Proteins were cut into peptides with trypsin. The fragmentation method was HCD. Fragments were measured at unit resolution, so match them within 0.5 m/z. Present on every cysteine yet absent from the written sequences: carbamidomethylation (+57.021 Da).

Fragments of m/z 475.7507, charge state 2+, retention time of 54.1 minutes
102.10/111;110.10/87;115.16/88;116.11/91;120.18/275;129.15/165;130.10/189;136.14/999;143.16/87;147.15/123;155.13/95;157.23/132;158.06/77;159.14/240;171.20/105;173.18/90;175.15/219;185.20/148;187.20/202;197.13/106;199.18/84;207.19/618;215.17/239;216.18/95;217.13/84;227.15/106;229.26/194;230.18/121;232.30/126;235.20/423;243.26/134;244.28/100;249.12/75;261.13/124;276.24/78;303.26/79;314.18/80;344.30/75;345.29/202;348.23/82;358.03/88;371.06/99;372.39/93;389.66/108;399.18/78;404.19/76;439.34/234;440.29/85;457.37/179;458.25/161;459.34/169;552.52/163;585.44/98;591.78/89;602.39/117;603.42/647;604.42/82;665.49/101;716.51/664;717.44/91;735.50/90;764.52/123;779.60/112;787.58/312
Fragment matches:
- y1, 175.15
- y2, 232.30
- y3, 345.29
- y5, 603.42
- y6, 716.51
- y7, 787.58
- b2, 235.20
- b3, 348.23
- y1-H2O, 157.23
- y2-NH3, 215.17
- y4-NH3, 457.37
- y5-H2O, 585.44
- b4-H2O, 459.34
- a2, 207.19
- y5 isotope, 604.42
- y6 isotope, 717.44
Peptide call: YAIEELGR - firm, 99%
PTMs: none
Chemical formula: C42H67N11O14
Error: -0.1 ppm
Bonds covered: 6 of 7
From protein: Ribose-5-phosphate isomerase A (rpiA, Q9RW24)